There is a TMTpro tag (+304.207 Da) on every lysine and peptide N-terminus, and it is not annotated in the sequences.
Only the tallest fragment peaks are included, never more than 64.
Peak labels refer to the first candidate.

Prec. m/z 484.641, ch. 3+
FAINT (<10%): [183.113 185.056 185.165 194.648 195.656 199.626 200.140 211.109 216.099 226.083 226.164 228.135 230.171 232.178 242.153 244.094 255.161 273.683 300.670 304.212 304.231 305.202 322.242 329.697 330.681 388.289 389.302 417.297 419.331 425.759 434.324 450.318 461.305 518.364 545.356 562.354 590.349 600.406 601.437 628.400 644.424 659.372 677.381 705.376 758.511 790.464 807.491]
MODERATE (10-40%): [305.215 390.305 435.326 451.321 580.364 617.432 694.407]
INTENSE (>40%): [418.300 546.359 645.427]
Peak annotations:
546.359 → b2
418.300 → b1
645.427 → b3
451.321 → y1
305.215 → whole tag
390.305 → a1
694.407 → y3
617.432 → a3
580.364 → y2
677.381 → y3-NH3
518.364 → a2
562.354 → y2-H2O
758.511 → b4
790.464 → y4-NH3
226.083 → internal NE-H2O
228.135 → internal QV
216.099 → internal NE-CO
807.491 → y4
628.400 → b3-NH3
244.094 → internal NE
226.164 → y1^2+
200.140 → internal QV-CO
Proposed peptides:
1) IQVLNEK - high, 99%
Modifications: only the fixed ones; Calculated mass: 1450.9005 Da; Matched intensity: 77%; Bond coverage: 6 of 6; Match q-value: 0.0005; Protein match: Spectrin alpha chain, erythrocytic 1 (Spta1, P08032); Position in protein: 1899-1905; Precursor neutral mass: 1450.901 Da

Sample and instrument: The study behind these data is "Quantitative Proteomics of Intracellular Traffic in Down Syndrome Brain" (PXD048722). The sample derives from Mus musculus. Recorded for this sample: strain: Ts65Dn x B6C3F1 offspring; material: cerebral cortex synaptic fraction; extract: Triton-insoluble synaptic fraction. Cleavage enzyme: trypsin. The peptides were measured on Orbitrap Fusion.